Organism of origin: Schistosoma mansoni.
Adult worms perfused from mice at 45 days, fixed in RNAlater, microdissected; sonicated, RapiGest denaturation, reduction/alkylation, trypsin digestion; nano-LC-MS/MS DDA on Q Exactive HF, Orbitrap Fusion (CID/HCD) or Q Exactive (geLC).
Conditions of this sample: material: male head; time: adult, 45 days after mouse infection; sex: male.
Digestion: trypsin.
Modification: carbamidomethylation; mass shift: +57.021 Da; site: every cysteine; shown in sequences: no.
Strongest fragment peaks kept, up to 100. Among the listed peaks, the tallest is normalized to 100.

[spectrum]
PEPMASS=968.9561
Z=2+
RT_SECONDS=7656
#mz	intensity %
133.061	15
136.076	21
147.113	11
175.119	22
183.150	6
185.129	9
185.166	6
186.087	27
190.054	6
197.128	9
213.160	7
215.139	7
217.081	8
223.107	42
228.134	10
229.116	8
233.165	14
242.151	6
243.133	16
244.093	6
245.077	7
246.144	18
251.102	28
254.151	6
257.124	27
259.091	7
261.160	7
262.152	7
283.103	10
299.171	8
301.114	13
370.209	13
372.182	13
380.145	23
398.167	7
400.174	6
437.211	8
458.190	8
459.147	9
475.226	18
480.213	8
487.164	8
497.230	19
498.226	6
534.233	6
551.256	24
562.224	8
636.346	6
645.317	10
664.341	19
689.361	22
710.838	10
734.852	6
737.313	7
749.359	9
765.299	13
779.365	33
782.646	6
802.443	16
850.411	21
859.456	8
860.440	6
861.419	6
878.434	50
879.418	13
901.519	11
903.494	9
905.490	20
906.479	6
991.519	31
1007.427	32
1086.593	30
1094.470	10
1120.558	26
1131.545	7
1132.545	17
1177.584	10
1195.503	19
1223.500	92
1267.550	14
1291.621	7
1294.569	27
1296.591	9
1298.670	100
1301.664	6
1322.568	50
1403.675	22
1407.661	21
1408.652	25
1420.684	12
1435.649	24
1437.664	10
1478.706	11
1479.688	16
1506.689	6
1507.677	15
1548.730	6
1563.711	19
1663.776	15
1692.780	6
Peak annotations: 133.061 y1, 246.144 y2, 765.299 b6, 1007.427 b8, 1223.500 b10, 1322.568 b11, 1435.649 b12, 1506.689 b13, 1563.711 b14, 228.134 y2-H2O, 229.116 y2-NH3, 1301.664 y12-H2O, 1195.503 a10, 1294.569 a11, 1407.661 a12
Top hit: GRDECFIESEVIAGQIN
Match probability: 99%
Other candidates: none close
Mods: only the fixed ones; Elemental formula: C81H129N23O30S; Error: -1.0 ppm; Protein: Cathepsin B-like cysteine proteinase (A0A3Q0KH54); Position in protein: 324-340